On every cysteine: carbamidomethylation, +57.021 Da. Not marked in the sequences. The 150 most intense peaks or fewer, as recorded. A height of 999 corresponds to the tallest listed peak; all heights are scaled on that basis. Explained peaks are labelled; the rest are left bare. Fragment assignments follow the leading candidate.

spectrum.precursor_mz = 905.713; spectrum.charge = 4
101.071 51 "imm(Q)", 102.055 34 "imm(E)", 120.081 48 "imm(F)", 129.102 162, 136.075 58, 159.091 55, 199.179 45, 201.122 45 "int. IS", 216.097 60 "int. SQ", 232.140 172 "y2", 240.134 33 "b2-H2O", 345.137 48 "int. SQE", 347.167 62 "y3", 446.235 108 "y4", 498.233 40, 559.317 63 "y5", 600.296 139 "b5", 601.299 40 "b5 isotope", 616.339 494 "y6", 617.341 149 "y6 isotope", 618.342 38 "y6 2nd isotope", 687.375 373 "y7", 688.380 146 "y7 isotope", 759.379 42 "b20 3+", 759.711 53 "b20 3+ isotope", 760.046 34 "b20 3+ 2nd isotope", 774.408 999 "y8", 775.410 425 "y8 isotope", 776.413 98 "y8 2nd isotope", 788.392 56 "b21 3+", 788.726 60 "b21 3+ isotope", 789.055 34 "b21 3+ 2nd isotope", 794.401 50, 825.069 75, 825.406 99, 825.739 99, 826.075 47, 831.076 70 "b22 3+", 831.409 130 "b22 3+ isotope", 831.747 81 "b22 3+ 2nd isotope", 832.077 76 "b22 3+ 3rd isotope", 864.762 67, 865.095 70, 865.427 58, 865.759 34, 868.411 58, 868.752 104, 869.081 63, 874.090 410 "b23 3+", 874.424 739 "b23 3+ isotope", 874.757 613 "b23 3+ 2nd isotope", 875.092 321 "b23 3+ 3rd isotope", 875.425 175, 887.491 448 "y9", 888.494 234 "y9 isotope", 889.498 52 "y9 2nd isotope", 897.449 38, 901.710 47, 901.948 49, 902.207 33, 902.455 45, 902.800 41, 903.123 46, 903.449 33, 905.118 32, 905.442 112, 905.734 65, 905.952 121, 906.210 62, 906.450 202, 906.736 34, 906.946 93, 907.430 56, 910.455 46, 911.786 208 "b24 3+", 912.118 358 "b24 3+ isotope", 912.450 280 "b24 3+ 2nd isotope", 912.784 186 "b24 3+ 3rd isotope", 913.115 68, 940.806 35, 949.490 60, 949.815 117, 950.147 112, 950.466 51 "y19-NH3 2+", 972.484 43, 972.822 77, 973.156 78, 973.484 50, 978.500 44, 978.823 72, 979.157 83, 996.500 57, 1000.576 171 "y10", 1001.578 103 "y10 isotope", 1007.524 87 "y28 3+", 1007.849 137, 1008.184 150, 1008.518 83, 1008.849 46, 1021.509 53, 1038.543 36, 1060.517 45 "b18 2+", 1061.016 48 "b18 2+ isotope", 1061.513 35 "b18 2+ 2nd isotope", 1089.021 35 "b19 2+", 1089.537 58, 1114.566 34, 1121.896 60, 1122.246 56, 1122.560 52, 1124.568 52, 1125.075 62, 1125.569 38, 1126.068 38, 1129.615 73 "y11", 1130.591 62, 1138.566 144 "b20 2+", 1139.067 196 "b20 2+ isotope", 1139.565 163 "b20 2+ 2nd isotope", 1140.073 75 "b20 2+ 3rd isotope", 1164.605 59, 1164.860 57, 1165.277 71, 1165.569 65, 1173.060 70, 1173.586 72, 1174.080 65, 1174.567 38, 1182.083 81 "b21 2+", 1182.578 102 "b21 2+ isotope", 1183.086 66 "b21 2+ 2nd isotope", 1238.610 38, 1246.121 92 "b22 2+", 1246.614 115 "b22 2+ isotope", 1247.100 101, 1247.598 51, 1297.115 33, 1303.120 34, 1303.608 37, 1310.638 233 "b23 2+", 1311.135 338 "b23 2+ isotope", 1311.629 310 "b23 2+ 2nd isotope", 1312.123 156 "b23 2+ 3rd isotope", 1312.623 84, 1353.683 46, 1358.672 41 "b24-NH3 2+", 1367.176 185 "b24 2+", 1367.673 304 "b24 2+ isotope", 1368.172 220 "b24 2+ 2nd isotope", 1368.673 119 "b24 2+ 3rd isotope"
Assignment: KELNDIRFEFTPGRDTAEGVSQELISAGLVDGR
Estimated confidence: 99%
Monoisotopic mass: 3618.8278 Da
Backbone bonds with an ion: 15 of 32

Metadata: Sample origin: Homo sapiens. Recorded for this sample: extract: whole proteome; method: triplex SILAC (light/medium/heavy), basic reversed-phase fractionation, Q Exactive; silac mix: light lenalidomide 1 uM, medium lenalidomide 10 uM, heavy DMSO; fraction: 12. Proteolytic enzyme: trypsin. MS/MS fragmentation: HCD.